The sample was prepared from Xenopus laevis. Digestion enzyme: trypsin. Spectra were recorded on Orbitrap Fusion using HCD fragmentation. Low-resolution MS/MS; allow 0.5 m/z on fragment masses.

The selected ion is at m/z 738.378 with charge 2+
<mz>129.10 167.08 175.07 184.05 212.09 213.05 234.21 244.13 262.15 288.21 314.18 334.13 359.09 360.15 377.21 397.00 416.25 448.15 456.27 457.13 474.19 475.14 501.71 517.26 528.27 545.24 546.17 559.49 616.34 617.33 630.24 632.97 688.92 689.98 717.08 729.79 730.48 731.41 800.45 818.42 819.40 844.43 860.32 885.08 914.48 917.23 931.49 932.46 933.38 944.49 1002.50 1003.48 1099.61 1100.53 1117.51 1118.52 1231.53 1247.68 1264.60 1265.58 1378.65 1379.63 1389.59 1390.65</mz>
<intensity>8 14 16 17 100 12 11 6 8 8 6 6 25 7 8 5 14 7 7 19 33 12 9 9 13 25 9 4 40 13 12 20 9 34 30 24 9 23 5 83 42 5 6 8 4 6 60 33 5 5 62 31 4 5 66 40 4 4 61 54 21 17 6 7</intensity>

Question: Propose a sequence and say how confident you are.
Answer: PNFDALSDAEKLR (confidence 0.99)

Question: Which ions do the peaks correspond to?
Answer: 175.07 (y1), 184.05 (a2), 212.09 (b2), 288.21 (y2), 359.09 (b3), 360.15 (b3 iso1), 416.25 (y3), 456.27 (b4-18), 457.13 (b4-17), 474.19 (b4), 475.14 (b4 iso1), 501.71 (y9^2), 517.26 (a5), 528.27 (b5-17 or y4-17), 545.24 (b5 or y4), 559.49 (y10^2), 616.34 (y5), 617.33 (y5 iso1), 630.24 (a6), 632.97 (y11^2), 689.98 (y12^2), 731.41 (y6), 800.45 (y7-18), 818.42 (y7), 819.40 (y7 iso1), 860.32 (b8), 931.49 (y8), 932.46 (y8 iso1), 1002.50 (y9), 1003.48 (y9 iso1), 1099.61 (y10-18), 1100.53 (y10-17), 1117.51 (y10), 1118.52 (y10 iso1), 1247.68 (y11-17), 1264.60 (y11), 1265.58 (y11 iso1), 1378.65 (y12), 1379.63 (y12 iso1)